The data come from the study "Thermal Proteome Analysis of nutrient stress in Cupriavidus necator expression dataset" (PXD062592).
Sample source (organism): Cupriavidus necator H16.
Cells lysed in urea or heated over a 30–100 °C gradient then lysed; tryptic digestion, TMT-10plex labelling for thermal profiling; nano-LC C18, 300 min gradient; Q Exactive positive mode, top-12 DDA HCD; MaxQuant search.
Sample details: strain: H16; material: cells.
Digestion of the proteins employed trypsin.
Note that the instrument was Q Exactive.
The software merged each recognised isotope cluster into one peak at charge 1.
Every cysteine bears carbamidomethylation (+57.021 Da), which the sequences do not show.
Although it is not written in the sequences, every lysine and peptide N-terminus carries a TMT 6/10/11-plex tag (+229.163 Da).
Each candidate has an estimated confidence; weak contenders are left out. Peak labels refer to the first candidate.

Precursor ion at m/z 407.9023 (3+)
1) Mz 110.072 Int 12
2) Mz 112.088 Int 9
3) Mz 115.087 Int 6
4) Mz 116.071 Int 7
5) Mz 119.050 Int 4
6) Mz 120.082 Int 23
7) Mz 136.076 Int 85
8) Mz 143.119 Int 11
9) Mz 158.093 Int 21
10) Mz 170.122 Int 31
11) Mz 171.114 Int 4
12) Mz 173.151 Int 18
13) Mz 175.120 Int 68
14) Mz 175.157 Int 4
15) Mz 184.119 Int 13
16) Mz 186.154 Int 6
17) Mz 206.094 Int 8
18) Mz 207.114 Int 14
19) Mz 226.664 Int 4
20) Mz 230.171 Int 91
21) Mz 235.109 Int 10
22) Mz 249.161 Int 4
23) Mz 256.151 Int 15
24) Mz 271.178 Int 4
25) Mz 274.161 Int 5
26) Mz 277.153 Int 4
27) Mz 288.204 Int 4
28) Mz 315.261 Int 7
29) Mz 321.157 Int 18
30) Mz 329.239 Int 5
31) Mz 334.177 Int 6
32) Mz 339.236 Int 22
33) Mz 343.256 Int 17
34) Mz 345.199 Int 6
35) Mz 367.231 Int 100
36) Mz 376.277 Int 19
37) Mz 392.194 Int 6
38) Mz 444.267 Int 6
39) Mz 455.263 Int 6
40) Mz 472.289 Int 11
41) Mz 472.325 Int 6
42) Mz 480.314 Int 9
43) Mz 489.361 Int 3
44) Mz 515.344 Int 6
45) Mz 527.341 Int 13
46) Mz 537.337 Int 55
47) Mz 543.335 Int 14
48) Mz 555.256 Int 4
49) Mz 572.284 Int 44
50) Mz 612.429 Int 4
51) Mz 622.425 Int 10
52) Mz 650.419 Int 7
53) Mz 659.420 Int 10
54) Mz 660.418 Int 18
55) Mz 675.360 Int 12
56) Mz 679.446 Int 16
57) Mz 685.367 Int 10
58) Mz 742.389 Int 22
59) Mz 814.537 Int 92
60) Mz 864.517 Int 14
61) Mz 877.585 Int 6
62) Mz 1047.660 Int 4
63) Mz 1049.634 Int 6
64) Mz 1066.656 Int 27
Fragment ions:
* 175.12 = y1 +R
* 572.28 = y4 +YAY
* 685.37 = y5 +L
* 742.39 = y6 +G
* 367.23 = b1 +H
* 184.12 = b1 2+
* 480.31 = b2 +I
* 537.34 = b3 +G
* 650.42 = b4 +L
* 158.09 = y1-NH3
* 321.16 = y2-NH3
* 392.19 = y3-NH3
* 555.26 = y4-NH3
* 339.24 = a1
* 622.43 = a4
* 143.12 = internal IG-CO
* 171.11 = internal IG
* 207.11 = internal YA-CO
* 235.11 = internal YA
* 334.18 = internal GLY
* 110.07 = Imm-H
* 112.09 = Imm-R-NH3
* 136.08 = Imm-Y
* 230.17 = cleaved tag
Top hit: HIGLYAYR
Posterior probability: 98%
Theoretical neutral mass: 1220.6869 Da
Matched intensity: 58%
Bonds covered: 5 of 7
Species: Cupriavidus necator
Neutral mass: 1220.685 Da
Residues the ladder does not order: Y5-Y7